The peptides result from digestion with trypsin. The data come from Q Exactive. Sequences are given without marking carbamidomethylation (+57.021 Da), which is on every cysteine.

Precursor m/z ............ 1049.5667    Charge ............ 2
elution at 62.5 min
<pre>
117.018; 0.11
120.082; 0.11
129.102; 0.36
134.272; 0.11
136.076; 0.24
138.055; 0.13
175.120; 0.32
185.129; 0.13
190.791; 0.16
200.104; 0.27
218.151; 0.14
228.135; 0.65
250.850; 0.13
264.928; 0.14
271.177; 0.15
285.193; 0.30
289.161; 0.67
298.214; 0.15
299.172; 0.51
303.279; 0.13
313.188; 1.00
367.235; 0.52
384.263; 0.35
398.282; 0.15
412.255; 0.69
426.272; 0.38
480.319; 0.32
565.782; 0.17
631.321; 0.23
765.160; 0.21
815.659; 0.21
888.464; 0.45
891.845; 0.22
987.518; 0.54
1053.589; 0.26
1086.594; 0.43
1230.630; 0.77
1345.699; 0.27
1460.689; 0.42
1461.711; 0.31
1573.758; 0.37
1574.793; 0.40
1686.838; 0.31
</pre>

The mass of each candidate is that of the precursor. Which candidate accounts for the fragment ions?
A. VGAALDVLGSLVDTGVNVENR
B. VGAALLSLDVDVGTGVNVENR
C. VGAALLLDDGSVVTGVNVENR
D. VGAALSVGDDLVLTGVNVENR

C: VGAALLLDDGSVVTGVNVENR. Number of matched b and y ions: 8 for A, 9 for B, 13 for C and 8 for D.

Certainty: secure
Fragment matches: a2 at 129.102, y1 at 175.120, int AL at 185.129, int GAA at 200.104, b3 at 228.135, a4 at 271.177, y2 at 289.161, int ALL at 298.214, b4 at 299.172, int VNV at 313.188, a5 at 384.263, b5 at 412.255, y5 at 631.321, y8 at 888.464, y9 at 987.518, y10 at 1086.594, y12 at 1230.630, y14 at 1460.689, y15 at 1573.758, y16 at 1686.838